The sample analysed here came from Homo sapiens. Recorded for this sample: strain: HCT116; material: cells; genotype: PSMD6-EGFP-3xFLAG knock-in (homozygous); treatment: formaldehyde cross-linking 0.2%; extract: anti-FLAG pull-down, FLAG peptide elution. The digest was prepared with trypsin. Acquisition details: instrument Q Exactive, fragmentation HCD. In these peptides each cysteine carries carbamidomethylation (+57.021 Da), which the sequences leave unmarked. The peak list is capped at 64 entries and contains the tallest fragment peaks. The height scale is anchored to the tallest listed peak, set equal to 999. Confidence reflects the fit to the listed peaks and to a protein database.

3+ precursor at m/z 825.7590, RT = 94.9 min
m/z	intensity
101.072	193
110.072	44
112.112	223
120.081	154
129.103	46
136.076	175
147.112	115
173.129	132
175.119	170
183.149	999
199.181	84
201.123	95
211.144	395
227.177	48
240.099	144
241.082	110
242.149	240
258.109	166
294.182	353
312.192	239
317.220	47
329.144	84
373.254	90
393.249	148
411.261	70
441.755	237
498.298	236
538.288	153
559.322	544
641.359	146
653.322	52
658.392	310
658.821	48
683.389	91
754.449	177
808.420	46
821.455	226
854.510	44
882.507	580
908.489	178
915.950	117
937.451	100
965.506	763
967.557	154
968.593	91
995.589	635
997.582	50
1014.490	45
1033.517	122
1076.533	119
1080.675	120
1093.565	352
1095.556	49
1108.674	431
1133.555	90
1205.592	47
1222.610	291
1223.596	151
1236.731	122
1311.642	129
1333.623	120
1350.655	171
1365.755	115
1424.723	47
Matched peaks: 147.11 y1, 317.22 y3, 808.42 y7, 937.45 y8, 1311.64 y11, 1424.72 y12, 211.14 b2, 312.19 b3, 411.26 b4, 915.95 b16 2+, 129.10 y1-H2O, 294.18 b3-H2O, 393.25 b4-H2O, 1033.52 b10-H2O, 183.15 a2, 329.14 AQE internal, 101.07 immonium Q, 110.07 immonium H, 120.08 immonium F, 136.08 immonium Y
Call: [Delta:H(2)C(2)]-AITVFSPDGHLFQVEYAQEAVK, 0.40; alternatively other, 0.60
Measured neutral mass: 2474.255 Da